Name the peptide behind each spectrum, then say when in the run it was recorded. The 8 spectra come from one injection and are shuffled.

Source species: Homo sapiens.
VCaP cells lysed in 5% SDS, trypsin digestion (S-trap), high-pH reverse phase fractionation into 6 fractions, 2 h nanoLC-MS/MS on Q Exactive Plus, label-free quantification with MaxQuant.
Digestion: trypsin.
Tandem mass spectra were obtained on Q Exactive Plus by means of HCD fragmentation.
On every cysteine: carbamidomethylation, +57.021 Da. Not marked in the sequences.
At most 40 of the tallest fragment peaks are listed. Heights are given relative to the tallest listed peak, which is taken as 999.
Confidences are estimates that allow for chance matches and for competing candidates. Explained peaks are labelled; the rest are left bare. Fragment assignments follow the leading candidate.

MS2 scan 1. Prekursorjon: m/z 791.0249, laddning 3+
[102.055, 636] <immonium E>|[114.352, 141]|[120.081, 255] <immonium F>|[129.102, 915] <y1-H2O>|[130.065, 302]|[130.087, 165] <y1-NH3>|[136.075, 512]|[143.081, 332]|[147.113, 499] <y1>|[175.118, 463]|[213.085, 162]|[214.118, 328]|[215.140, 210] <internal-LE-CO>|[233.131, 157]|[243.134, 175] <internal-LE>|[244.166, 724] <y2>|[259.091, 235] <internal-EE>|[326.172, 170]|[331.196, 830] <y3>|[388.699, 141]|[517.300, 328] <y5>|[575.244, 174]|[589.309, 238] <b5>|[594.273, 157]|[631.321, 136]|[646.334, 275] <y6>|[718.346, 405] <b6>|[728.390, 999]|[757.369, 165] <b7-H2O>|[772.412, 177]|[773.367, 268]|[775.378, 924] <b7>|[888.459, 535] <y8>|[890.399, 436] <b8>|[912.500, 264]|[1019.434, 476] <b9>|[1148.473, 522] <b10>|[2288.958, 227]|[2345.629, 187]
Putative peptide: DRFGLEGDEESTM(ox)LEESVSPK (almost certain)
tR = 60.0 min

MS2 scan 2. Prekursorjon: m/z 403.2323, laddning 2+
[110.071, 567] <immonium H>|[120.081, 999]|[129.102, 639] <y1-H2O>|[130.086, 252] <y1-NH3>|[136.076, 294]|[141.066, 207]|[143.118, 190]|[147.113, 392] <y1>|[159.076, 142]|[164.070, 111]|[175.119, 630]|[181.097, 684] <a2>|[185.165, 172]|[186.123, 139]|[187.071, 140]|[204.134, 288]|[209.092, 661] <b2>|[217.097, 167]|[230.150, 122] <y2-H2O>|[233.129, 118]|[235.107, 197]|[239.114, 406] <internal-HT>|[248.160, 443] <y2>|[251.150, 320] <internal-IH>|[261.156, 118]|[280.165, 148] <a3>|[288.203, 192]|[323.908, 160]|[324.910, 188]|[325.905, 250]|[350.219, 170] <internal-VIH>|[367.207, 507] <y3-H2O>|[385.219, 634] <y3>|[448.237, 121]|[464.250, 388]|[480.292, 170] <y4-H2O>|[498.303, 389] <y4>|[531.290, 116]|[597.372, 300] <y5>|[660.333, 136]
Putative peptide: (pyro)-QPVIHTK (almost certain)
tR = 31.4 min

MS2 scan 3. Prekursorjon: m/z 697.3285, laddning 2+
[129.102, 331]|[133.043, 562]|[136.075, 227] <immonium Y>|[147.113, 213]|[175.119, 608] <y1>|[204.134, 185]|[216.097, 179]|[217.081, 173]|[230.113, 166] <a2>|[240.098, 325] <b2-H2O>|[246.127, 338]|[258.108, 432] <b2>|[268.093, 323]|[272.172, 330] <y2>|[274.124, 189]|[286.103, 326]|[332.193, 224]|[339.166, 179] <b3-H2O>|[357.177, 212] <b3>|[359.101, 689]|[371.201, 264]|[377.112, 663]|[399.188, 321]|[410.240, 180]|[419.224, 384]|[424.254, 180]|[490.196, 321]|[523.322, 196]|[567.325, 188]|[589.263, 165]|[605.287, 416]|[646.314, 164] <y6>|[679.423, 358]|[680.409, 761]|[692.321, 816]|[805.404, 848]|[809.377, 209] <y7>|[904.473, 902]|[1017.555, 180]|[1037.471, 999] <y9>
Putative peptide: QEVPMYTGSEPR (highly likely); or QEVPMYTGPESR (less likely)
Different peptides fit this precursor.
Probably mixed in: DTCIVISGESGAGK, charge 2, m/z 697.34; its peaks: y1 147.113, y2 204.134, b2 217.081, y4 332.193, b3 377.112, y5 419.224, b4 490.196, b5 589.263, y7 605.287, y8 692.321, y9 805.404, y10 904.473, y11 1017.555
tR = 42.2 min

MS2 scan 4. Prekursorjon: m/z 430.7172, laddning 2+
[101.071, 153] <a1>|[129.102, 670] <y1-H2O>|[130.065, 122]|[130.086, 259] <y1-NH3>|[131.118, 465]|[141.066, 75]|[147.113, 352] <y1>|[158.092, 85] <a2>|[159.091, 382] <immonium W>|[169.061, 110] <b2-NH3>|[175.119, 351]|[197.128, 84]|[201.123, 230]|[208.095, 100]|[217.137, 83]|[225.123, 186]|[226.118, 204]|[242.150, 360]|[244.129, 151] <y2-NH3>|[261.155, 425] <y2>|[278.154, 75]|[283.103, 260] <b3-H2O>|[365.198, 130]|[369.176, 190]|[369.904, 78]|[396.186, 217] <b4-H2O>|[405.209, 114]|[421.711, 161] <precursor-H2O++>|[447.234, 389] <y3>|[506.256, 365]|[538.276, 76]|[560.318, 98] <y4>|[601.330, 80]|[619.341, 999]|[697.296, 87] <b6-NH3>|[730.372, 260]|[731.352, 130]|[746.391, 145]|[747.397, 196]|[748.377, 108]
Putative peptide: QGDIWNK (almost certain)
Probably mixed in: LQLTTER, charge 2, m/z 430.74; its peaks: y1 175.119, b2 242.150, y3 405.209, y4 506.256, y5 619.341, y6 747.397
tR = 35.5 min

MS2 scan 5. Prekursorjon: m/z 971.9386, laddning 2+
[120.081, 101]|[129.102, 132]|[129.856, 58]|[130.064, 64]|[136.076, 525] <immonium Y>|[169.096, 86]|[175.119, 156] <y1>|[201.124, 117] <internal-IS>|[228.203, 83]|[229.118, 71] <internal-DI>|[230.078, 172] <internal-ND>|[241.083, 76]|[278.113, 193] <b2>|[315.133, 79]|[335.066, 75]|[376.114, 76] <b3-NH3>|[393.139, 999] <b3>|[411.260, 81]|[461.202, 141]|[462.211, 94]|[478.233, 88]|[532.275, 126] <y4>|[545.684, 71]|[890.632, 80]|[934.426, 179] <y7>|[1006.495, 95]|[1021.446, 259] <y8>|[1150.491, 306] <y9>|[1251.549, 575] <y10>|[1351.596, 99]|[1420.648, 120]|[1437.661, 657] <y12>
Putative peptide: YNDISVTESSWEEVER (almost certain)
tR = 64.4 min

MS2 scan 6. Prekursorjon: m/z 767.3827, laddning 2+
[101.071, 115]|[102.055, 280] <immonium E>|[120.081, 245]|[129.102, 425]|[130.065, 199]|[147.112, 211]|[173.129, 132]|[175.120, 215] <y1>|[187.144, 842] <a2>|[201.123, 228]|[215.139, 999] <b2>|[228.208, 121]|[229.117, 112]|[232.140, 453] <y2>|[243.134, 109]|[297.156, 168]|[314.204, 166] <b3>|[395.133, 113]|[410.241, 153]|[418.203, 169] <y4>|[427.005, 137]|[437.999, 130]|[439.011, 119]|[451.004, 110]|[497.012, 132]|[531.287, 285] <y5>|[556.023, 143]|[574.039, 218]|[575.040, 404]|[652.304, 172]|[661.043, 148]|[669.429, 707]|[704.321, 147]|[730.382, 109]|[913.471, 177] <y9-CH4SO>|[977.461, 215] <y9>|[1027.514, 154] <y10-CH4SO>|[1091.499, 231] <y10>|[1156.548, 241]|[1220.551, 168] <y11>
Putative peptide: TLVENGEM(ox)ILADGR (almost certain)
tR = 63.0 min

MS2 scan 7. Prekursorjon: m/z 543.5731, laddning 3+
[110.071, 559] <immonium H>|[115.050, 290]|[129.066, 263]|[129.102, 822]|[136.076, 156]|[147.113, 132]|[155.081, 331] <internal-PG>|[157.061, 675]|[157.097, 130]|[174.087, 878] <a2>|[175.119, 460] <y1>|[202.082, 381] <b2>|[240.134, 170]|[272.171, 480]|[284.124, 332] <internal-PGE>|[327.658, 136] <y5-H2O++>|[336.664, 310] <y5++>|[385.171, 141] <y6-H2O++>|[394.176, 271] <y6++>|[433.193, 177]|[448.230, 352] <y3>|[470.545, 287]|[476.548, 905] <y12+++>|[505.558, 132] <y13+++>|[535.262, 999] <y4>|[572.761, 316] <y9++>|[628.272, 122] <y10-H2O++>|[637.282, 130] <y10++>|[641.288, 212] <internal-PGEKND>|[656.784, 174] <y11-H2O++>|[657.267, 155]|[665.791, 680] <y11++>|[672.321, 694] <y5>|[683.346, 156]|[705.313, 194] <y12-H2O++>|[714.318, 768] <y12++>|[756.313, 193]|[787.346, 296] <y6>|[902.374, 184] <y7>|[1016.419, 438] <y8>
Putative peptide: NSPGEKNDDHSSWR (almost certain)
tR = 19.9 min

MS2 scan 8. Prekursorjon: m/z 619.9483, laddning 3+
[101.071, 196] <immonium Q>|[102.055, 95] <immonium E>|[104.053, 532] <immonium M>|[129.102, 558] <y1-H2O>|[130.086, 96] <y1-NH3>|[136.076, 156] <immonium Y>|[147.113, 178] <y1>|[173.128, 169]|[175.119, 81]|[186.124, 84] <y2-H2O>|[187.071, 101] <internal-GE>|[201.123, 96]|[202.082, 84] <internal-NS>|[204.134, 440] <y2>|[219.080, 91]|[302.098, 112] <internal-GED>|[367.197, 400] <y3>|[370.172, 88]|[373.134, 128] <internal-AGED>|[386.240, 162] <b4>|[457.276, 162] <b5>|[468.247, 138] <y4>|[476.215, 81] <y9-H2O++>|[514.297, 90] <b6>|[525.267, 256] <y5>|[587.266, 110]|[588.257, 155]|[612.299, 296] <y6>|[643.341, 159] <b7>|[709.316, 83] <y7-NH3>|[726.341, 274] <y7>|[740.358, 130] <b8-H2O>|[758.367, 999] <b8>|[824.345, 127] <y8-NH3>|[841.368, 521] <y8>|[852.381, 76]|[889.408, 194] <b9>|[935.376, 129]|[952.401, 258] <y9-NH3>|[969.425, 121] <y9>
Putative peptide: KTGVAGEDMQDNSGTYGK (almost certain)
tR = 27.3 min